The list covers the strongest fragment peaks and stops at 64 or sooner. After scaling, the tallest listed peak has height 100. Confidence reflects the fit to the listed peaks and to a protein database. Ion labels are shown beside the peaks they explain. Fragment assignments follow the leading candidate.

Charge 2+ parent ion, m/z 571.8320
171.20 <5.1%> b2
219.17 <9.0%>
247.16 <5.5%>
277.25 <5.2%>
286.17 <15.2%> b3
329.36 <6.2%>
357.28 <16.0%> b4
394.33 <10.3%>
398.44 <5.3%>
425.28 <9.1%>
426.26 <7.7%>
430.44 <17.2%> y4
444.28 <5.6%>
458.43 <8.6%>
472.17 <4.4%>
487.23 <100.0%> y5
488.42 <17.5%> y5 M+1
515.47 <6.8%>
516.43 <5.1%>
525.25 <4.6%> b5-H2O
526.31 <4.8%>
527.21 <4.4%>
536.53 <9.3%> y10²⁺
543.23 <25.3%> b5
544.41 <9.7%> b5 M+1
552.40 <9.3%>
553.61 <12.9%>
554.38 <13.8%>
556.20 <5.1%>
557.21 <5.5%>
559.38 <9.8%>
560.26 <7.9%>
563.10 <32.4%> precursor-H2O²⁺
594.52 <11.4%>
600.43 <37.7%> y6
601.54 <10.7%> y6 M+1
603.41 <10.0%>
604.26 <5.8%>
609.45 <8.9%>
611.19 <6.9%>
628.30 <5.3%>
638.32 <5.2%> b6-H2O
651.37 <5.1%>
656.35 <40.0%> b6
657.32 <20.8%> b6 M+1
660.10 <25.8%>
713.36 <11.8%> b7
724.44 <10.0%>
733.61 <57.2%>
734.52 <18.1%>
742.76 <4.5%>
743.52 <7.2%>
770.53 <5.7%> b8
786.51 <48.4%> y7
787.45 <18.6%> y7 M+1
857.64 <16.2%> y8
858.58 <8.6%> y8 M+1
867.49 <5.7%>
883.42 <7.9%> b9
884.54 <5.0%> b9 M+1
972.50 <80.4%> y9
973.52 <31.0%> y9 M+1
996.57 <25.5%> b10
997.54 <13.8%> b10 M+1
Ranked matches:
1. AVDAWLGGLIK, probability 99%
PTMs: none
Formula: C54H87N13O14
Calculated mass: 1141.6495 Da
Mass error: -0.1 ppm
Intensity explained: 65%
Residues whose order the peaks leave open: none

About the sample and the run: Organisms in this study: Bathymodiolus thermophilus and Bathymodiolus azoricus. The sample: material: gill tissue. Protease: trypsin. MS2 resolution: low (0.5 m/z tolerance).